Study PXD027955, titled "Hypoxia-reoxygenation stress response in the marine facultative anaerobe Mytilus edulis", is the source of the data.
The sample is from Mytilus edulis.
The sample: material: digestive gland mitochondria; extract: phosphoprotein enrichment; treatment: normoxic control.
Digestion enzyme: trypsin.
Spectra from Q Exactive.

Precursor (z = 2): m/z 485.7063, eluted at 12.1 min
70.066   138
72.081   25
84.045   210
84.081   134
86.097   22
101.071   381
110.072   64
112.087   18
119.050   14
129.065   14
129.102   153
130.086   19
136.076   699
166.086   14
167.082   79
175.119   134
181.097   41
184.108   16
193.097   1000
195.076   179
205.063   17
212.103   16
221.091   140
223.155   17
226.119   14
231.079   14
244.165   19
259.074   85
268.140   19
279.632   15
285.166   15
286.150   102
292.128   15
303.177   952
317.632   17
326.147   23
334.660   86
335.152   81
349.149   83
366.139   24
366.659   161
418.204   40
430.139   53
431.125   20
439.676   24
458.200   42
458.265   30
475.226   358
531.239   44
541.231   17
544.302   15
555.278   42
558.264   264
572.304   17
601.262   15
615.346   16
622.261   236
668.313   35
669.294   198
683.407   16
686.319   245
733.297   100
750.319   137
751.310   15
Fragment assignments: 84.045 is imm(Q-NH3), 101.071 is imm(Q), 112.087 is imm(R-NH3), 136.076 is imm(Y), 175.119 is y1, 193.097 is a2, 205.063 is int M(ox)G, 221.091 is b2, 285.166 is y2-H2O, 286.150 is y2-NH3, 292.128 is int YQ, 303.177 is y2, 349.149 is b3, 366.659 is y6-H2O²⁺, 418.204 is y3, 458.200 is y4-NH3, 475.226 is y4, 558.264 is y5-CH4SO, 622.261 is y5, 686.319 is y6-CH4SO, 733.297 is y6-NH3, 750.319 is y6
Matches:
1. GYQM(ox)GDQR (99%)
Mods: oxidation on M4
Precursor mass error: +0.6 ppm
Share of listed intensity explained: 74%
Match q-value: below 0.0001
Protein match: STOM (MEDL_37492, A0A8S3T114)
Order taken from the database: G1-Y2